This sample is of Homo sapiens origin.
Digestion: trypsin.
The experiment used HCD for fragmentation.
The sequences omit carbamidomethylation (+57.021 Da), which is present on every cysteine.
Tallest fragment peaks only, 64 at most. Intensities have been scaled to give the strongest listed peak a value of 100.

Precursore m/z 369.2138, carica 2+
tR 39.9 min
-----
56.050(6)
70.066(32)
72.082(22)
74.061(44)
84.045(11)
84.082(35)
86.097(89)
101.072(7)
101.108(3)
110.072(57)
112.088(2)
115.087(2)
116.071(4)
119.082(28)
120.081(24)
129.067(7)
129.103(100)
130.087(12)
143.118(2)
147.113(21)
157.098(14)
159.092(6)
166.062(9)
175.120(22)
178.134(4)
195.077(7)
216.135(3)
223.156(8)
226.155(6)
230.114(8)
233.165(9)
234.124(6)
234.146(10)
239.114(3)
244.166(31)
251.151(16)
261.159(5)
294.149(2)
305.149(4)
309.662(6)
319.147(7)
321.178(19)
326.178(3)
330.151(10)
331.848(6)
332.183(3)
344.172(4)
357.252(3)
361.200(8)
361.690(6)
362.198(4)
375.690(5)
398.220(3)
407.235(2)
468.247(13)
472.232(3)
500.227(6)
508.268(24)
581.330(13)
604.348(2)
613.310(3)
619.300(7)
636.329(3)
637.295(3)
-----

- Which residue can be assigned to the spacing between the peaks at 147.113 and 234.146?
  The residue matching the gap of 87.033 is serine (S), residue mass 87.032.

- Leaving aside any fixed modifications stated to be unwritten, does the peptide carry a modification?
  The answer is no.

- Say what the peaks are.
  y(1) +K: 147.113
y(2) +S: 234.146
y(3) +S: 321.178
y(4) +F: 468.247
y(5) +L: 581.330
b(2) +GV: 157.098
y(1)-NH3: 130.087
y(2)-H2O: 216.135
a(2): 129.103
internal-LF-CO: 233.165
internal-LF: 261.159
Imm-V: 72.082
Imm-K-NH3: 84.082
Imm-L/I: 86.097
Imm-K: 101.108
Imm-F: 120.081

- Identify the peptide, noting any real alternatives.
  - GVLFSSK (99%)